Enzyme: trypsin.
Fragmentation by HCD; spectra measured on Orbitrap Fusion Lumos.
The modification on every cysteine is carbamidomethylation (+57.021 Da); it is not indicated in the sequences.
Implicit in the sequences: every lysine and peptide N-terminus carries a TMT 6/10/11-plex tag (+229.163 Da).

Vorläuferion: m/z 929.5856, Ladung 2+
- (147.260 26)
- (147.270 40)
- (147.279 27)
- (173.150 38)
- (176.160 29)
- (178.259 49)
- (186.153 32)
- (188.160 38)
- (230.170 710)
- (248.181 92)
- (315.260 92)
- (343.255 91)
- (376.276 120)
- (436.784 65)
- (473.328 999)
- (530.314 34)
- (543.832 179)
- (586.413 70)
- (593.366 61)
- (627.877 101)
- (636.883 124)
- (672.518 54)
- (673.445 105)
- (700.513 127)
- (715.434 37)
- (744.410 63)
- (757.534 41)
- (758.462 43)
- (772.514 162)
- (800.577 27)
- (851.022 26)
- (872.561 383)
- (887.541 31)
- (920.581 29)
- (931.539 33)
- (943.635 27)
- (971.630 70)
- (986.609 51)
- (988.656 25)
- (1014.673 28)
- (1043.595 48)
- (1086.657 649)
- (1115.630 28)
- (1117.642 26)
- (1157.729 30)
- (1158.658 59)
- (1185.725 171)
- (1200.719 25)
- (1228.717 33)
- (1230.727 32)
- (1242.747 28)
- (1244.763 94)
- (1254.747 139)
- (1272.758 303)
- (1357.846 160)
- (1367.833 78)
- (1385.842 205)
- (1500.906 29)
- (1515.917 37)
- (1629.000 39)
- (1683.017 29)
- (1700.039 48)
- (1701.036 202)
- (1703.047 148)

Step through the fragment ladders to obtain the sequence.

Precursor (2+) at m/z 929.5856: neutral mass 1857.157 Da.

Starting from water plus a proton (19.018), the y series reads from the C-terminus:
y1 376.276: +357.258 = K(+229.16)
y2 473.328: +97.052 = P
y3 586.413: +113.085 = L/I
y4 673.445: +87.032 = S
y5 772.514: +99.069 = V
y6 887.541: +115.027 = D
y7 986.609: +99.068 = V
y9 1158.658: +172.049 = perhaps D + G (order unknown)
y10 1515.917: +357.259 = K(+229.16)
Remaining mass between the last y ion and MH+: 342.25 = L/I with the terminal +229.16

In the b series, reading runs from the N-terminus and begins at a proton (1.007):
b1 343.255: +342.248 = L/I with the terminal +229.16
b2 700.513: +357.258 = K(+229.16)
b3 757.534: +57.021 = G
b4 872.561: +115.027 = D
b5 971.630: +99.069 = V
b6 1086.657: +115.027 = D
b7 1185.725: +99.068 = V
b8 1272.758: +87.033 = S
b9 1385.842: +113.084 = L/I
The whole peptide (MH+ - H2O) lies 454.31 above the last b ion, matching perhaps K(+229.16) + P (order unknown)

So the match is IKGDVDVSLPK, and its mass works out to 1857.154 Da. The mass differences alone cannot distinguish L from I.

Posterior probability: 99%
Fragment assignments:
- 376.276: y1
- 473.328: y2
- 586.413: y3
- 673.445: y4
- 772.514: y5
- 887.541: y6
- 986.609: y7
- 1158.658: y9
- 1515.917: y10
- 758.462: y10++
- 343.255: b1
- 700.513: b2
- 757.534: b3
- 872.561: b4
- 971.630: b5
- 1086.657: b6
- 543.832: b6++
- 1185.725: b7
- 593.366: b7++
- 1272.758: b8
- 636.883: b8++
- 1385.842: b9
- 1254.747: b8-H2O
- 627.877: b8-H2O++
- 1367.833: b9-H2O
- 315.260: a1
- 672.518: a2
- 943.635: a5
- 1157.729: a7
- 1244.763: a8
- 1357.846: a9
- 920.581: p-H2O++
- 530.314: int KGD
- 230.170: cleaved tag